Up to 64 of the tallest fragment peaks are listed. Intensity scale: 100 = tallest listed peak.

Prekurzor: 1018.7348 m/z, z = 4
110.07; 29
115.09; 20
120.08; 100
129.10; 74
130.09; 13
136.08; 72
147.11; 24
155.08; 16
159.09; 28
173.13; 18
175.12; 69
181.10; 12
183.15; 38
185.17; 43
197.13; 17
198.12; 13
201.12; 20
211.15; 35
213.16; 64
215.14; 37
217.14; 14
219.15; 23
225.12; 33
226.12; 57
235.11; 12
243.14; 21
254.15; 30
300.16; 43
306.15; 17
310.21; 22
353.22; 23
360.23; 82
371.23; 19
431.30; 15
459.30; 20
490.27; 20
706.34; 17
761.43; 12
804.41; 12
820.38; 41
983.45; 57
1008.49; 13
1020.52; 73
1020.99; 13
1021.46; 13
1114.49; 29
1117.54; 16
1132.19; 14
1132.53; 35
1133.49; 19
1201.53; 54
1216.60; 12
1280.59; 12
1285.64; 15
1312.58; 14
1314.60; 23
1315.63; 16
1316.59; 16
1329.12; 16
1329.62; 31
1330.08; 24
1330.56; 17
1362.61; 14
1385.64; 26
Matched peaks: {"175.12": "y(1)", "490.27": "y(4)", "706.34": "y(6)", "820.38": "y(7)", "983.45": "y(8)", "1114.49": "y(9)", "1201.53": "y(10)", "1314.60": "y(11)", "1385.64": "y(12)", "213.16": "b(2)", "360.23": "b(3)", "459.30": "b(4)", "185.17": "a(2)", "431.30": "a(4)", "306.15": "int. FTG", "371.23": "int. VALS", "120.08": "imm. F", "136.08": "imm. Y"}
Candidate peptides: {"LVFVPEGTDEKTEFEVYNFTGAGGVALSMYNTDESVR": "fairly confident"}
Modifications: none | Precursor mass error: +0.1 ppm | Matched intensity: 42% | Bond coverage: 12 of 36 | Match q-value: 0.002

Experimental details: The peptides come from proteins digested with trypsin. How were the ions fragmented? By HCD.